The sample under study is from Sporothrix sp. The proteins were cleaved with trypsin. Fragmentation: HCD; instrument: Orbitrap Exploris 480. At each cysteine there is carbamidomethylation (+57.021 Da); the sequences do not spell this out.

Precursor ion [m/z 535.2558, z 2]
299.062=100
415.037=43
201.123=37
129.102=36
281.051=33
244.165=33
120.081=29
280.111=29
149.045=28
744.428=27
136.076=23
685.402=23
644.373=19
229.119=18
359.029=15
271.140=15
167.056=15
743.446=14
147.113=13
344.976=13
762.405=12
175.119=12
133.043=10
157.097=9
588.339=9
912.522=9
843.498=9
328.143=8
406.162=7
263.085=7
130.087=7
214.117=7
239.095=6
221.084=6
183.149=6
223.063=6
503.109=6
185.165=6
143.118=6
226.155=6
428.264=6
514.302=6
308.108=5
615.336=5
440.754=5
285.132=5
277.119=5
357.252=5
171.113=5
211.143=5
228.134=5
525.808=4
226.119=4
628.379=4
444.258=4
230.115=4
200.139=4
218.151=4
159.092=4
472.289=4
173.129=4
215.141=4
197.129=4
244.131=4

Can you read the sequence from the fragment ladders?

For precursor m/z 535.2558 and charge 2+: neutral mass 1068.497 Da.

y-ion ladder, read starting at the C-terminus, from H2O plus a proton (19.018):
y1 147.113: +128.095 = K
y2 244.165: +97.052 = P
y3 357.252: +113.087 = L/I
y5 615.336: +258.084 = perhaps E + E
y6 762.405: +147.069 = F
Subtracting the last y ion from MH+: 307.10 = a gap that may be C(+57.02) + F (this step gives no order)

These steps get as far as {307.10}F{258.084}LPK, leaving the gaps open. Read L as L or I.

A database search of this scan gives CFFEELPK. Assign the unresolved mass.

- C[Carbamidomethyl]F: calculated 307.099, observed 307.10
- EE: calculated 258.085, observed 258.084
The peptide's calculated mass is 1068.495 Da.

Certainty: 99%
Fragment annotation: [(120.081, "Imm-F"), (129.102, "y1-H2O"), (130.087, "y1-NH3"), (133.043, "a1"), (147.113, "y1"), (226.155, "y2-H2O"), (244.165, "y2"), (280.111, "a2"), (308.108, "b2"), (357.252, "y3"), (615.336, "y5"), (762.405, "y6")]